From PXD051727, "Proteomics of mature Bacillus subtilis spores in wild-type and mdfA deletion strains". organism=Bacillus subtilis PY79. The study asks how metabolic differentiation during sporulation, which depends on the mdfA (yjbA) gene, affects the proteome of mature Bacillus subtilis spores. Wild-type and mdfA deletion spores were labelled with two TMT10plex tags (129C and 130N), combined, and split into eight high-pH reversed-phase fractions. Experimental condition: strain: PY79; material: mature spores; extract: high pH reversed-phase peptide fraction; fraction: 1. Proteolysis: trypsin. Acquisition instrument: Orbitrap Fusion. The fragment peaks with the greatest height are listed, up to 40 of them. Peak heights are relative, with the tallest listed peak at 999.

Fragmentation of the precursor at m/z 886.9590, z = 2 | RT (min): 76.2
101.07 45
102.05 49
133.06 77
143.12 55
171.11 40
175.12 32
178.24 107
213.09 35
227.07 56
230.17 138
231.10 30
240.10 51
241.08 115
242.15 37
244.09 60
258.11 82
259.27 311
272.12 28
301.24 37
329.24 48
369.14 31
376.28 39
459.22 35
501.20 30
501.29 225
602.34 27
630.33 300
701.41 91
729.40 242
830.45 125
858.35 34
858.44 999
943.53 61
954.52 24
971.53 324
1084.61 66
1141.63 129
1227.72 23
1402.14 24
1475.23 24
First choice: [TMT6plex]-VGDEVEIIGLQEEN (99%)
Modifications: a TMT 6/10/11-plex tag on the N-terminus | Elemental formula: C73[13C]4H126N17[15N]O29 | Mass error: -0.5 ppm | Bonds covered: 9 of 13 | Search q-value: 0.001 | Protein: Elongation factor Tu (tuf, P33166) | Location: 240-253 | Organism: Bacillus subtilis | Order not fixed by the main ion series: G2-D3, L10-E13
Annotation: y1 at 133.06, b1 at 329.24, b3 at 501.29, b4 at 630.33, b5 at 729.40, b6 at 858.44, b7 at 971.53, b8 at 1084.61, b9 at 1141.63, y2-18 at 244.09, y4-18 at 501.20, a1 at 301.24, a4 at 602.34, a5 at 701.41, a6 at 830.45, a7 at 943.53, internal IG-28 at 143.12, internal IG at 171.11, internal QE-18 at 240.10, internal LQ at 242.15, internal QE at 258.11, Q immonium at 101.07, E immonium at 102.05, whole tag at 230.17